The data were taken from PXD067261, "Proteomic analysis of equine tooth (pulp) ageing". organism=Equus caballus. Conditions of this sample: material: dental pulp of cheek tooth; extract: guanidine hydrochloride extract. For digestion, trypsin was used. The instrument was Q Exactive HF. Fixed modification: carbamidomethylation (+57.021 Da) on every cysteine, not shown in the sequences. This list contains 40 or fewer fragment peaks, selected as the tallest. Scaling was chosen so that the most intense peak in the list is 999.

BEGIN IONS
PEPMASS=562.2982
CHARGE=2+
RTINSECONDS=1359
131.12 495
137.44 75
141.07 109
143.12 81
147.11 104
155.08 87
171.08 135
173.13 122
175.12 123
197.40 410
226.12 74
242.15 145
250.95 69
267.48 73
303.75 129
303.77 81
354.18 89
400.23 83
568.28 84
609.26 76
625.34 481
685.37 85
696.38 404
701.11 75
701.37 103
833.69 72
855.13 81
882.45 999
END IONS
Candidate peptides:
1. LQGEAPQGAPR (almost certain)
PTMs: none | Theoretical neutral mass: 1122.5782 Da | Error: +3.3 ppm | Matched intensity: 48% | Cleavages seen: 5 of 10 | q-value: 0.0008 | Neutral mass: 1122.582 Da
Annotation:
882.45	y(9)
625.34	y(6)
696.38	y(7)
242.15	b(2)
175.12	y(1)
354.18	APQG internal
400.23	y(4)
226.12	PQ internal